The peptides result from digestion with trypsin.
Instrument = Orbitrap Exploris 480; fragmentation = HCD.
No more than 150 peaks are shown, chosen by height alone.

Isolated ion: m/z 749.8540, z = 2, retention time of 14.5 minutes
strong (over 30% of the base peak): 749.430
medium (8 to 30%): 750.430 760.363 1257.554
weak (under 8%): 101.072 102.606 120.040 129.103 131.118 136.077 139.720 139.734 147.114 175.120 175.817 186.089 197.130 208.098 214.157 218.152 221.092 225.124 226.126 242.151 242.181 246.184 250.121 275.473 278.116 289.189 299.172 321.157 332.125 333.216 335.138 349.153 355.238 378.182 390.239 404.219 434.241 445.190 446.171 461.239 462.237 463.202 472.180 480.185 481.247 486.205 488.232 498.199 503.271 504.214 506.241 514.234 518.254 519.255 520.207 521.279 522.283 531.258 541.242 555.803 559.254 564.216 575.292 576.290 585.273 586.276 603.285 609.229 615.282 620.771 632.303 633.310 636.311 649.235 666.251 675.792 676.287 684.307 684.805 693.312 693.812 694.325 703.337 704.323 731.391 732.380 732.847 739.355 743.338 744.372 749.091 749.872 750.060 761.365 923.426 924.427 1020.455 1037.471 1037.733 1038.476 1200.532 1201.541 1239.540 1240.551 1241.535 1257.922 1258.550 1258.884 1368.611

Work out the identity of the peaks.
m/z 1257.554: y13
m/z 760.363: y9
m/z 242.151: b2
m/z 1037.471: y11
m/z 1258.550: y13 isotope
m/z 923.426: y10
m/z 299.172: b3
m/z 684.307: y14-18(2+)
m/z 632.303: y7
m/z 761.365: y9 isotope
m/z 1200.532: y12
m/z 703.337: y8
m/z 1038.476: y11 isotope
m/z 225.124: b2-17
m/z 518.254: y6
m/z 924.427: y10 isotope
m/z 559.254: b5-17
m/z 289.189: y3
m/z 684.805: y14-18(2+) isotope
m/z 136.077: immonium Y
m/z 349.153: int QGY
m/z 278.116: int YN
m/z 147.114: y1
m/z 693.312: y14(2+)
m/z 335.138: int GYN
m/z 186.089: int QG
m/z 461.239: y5
m/z 1201.541: y12 isotope
m/z 1239.540: y13-18
m/z 1020.455: b10-18
m/z 218.152: y2
m/z 101.072: immonium Q
m/z 615.282: y7-17
m/z 498.199: int GYNY
m/z 404.219: y4
m/z 250.121: int YN-28
m/z 693.812: y14(2+) isotope
m/z 743.338: y9-17
m/z 129.103: y1-18
m/z 214.157: a2
m/z 633.310: y7 isotope
m/z 226.126: b2-17 isotope
m/z 519.255: y6 isotope
m/z 620.771: y13-17(2+)
m/z 221.092: int GY

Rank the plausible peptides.
IQGYNYGANGGDAAK
Reliability: 99%

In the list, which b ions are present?
b2 and b3.

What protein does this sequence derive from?
Glutamate synthase domain-containing protein (DVU_0671, Q72EA7, Nitratidesulfovibrio vulgaris), residues 76 to 90.

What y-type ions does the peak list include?
y1, y2, y3, y4, y5, y6, y7, y8, y9, y10, y11, y12, y13 and y14.